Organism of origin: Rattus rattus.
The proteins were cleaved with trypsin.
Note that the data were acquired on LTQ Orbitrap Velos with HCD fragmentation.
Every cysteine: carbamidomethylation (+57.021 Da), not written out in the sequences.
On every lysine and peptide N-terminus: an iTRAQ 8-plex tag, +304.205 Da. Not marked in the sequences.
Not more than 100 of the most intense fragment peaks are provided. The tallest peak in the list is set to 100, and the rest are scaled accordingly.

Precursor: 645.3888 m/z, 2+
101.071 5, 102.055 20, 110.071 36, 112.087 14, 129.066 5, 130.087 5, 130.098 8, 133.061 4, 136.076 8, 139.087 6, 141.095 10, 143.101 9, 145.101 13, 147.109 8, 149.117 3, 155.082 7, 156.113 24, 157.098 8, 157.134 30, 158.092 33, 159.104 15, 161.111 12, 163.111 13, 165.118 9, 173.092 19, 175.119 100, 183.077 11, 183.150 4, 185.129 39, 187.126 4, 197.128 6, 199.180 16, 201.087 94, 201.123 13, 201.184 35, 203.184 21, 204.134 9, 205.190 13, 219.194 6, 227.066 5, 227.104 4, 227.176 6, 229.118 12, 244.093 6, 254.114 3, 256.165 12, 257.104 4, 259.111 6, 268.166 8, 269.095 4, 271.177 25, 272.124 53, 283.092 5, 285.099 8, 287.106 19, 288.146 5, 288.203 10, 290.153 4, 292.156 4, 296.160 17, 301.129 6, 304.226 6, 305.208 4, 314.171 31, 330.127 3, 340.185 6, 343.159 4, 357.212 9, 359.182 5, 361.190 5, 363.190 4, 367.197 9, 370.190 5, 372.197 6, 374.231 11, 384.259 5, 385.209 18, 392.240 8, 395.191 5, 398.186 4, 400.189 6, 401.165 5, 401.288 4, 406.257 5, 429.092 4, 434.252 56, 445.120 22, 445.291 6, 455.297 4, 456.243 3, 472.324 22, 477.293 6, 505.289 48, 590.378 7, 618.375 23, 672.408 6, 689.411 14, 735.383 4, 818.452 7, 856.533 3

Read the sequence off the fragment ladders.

From precursor m/z 645.3888 and charge 2+, the neutral mass comes to 1288.763 Da.

y series (read from the C-terminus; start 19.018, water plus a proton):
y1 175.119: +156.101 = R
y2 288.203: +113.084 = L/I
y3 401.288: +113.085 = L/I
y4 472.324: +71.036 = A
y6 672.408: +200.084 = a mass that would fit A + E
y8 856.533: +184.125 = a mass that would fit A + L/I
Mass difference, last y ion to MH+: 433.24 = E with the terminal +304.21

The b series is read from the N-terminus and starts from a proton (1.007):
b1 434.252: +433.245 = E with the terminal +304.21
b2 505.289: +71.037 = A
b3 618.375: +113.086 = L/I
b4 689.411: +71.036 = A
b5 818.452: +129.041 = E

Assigned peptide EAIAEALLR, theoretical mass 1288.766 Da. Caveat: nothing in these steps tells L from I.

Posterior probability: 99%
What each peak is: 175.119 is y1, 434.252 is b1, 272.124 is int AEA, 505.289 is b2, 158.092 is y1-NH3, 314.171 is int IAE, 271.177 is y2-NH3, 618.375 is b3, 472.324 is y4, 102.055 is imm E, 385.209 is int AIAE, 296.160 is int IAE-H2O, 112.087 is imm R-NH3, 689.411 is b4, 256.165 is int AIA, 288.203 is y2, 818.452 is b5, 590.378 is a3, 672.408 is y6, 477.293 is a2, 406.257 is a1, 384.259 is y3-NH3, 401.288 is y3, 305.208 is tag ion, 455.297 is y4-NH3, 856.533 is y8, 254.114 is int AEA-H2O